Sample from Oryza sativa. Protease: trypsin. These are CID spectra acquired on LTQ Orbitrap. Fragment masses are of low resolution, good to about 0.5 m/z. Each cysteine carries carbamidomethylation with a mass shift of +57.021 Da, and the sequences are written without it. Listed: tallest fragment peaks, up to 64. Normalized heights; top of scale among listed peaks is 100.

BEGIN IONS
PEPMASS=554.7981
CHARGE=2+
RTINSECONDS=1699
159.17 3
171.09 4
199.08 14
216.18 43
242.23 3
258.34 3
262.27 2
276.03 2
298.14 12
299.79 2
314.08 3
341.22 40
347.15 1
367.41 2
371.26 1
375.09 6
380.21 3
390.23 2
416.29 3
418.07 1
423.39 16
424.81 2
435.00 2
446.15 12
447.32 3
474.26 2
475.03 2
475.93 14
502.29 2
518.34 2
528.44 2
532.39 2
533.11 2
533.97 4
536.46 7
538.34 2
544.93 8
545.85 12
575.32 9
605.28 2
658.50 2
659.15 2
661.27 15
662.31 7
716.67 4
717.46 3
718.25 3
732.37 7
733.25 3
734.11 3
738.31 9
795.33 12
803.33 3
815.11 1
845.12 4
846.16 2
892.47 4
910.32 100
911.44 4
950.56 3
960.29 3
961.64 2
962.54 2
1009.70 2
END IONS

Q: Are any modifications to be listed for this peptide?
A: Negative.

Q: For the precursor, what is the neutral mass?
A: 1107.582 Da [(m/z − 1.00728) × 2].

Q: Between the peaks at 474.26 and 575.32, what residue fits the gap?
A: The residue mass of threonine (T) is 101.05, which matches the gap of 101.06.

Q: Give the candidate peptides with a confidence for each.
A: VVDGYTVVEK
Conf.: 99%

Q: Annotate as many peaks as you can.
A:
171.09 a2
199.08 b2
276.03 y2
314.08 b3
375.09 y3
474.26 y4
545.85 precursor-H2O++
575.32 y5
738.31 y6
795.33 y7
910.32 y8
911.44 y8 isotope

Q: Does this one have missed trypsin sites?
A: No, none.

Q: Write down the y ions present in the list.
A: y2, y3, y4, y5, y6, y7 and y8.